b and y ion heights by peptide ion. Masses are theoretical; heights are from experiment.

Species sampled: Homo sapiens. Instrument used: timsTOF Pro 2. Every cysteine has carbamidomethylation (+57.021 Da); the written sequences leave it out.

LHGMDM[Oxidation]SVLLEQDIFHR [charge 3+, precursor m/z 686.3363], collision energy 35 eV
251.150 / 74 "b2"
529.275 / 90 "y8²⁺"
554.239 / 48 "b5"
557.275 / 100 "b10²⁺"
572.330 / 39 "y4"
585.817 / 87 "y9²⁺"
621.797 / 69 "b11²⁺"
687.357 / 60 "y5"
815.416 / 62 "y6"
903.929 / 50 "y15²⁺"
944.458 / 44 "y7"
1000.459 / 21 "b9"

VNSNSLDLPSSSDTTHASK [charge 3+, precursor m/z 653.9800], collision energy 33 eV
442.241 / 36 "y4"
467.217 / 65 "y9²⁺"
502.226 / 5 "b5"
559.260 / 81 "y11²⁺"
615.802 / 79 "y12²⁺"
644.336 / 48 "y6"
729.857 / 100 "y14²⁺"
730.337 / 39 "b7"
759.363 / 49 "y7"
828.379 / 83 "b16²⁺"
843.421 / 34 "b8"
846.395 / 46 "y8"
873.911 / 82 "y17²⁺"
930.932 / 68 "y18²⁺"
933.427 / 60 "y9"
1020.459 / 5 "y10"
1117.512 / 44 "y11"
1230.596 / 75 "y12"
1345.623 / 36 "y13"

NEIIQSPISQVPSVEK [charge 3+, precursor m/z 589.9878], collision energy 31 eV
244.093 / 74 "b2"
357.177 / 37 "b3"
462.256 / 44 "y4"
470.261 / 75 "b4"
542.306 / 41 "y10²⁺"
559.309 / 100 "y5"
598.320 / 45 "b5"
649.851 / 37 "y12²⁺"
658.377 / 30 "y6"
685.352 / 42 "b6"
782.404 / 24 "b7"
786.436 / 36 "y7"
873.468 / 58 "y8"
895.488 / 34 "b8"
986.552 / 40 "y9"
1083.604 / 27 "y10"

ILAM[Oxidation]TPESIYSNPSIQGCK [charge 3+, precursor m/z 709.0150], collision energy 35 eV
364.165 / 40 "y3"
395.200 / 60 "y7²⁺"
546.296 / 27 "b5"
605.308 / 29 "y5"
692.340 / 25 "y6"
789.392 / 100 "y7"
790.375 / 36 "y14²⁺"
859.423 / 35 "b8"
903.435 / 20 "y8"
972.507 / 60 "b9"
990.467 / 28 "y9"
1222.602 / 22 "b11"
1336.645 / 38 "b12"

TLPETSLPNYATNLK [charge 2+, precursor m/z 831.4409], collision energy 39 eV
546.325 / 49 "y5"
629.314 / 51 "b6"
742.398 / 67 "b7"
920.484 / 100 "y8"
1033.568 / 50 "y9"
1120.600 / 53 "y10"
1221.647 / 36 "y11"

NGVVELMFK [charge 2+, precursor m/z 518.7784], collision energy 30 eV
271.140 / 62 "b3"
294.181 / 60 "y2"
425.222 / 41 "y3"
499.251 / 41 "b5"
538.306 / 70 "y4"
667.348 / 100 "y5"
766.417 / 64 "y6"
865.485 / 67 "y7"
922.507 / 55 "y8"

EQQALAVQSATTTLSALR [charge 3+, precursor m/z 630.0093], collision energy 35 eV
446.272 / 100 "y4"
641.325 / 59 "b6"
660.404 / 48 "y6"
761.452 / 32 "y7"
862.499 / 62 "y8"
933.536 / 45 "y9"
1020.568 / 64 "y10"

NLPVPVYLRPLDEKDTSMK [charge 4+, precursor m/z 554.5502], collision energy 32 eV
228.134 / 24 "b2"
581.260 / 100 "y5"
716.877 / 68 "y12²⁺"
798.409 / 37 "y13²⁺"
838.398 / 41 "y7"
847.943 / 36 "y14²⁺"
896.469 / 65 "y15²⁺"
1163.561 / 24 "y10"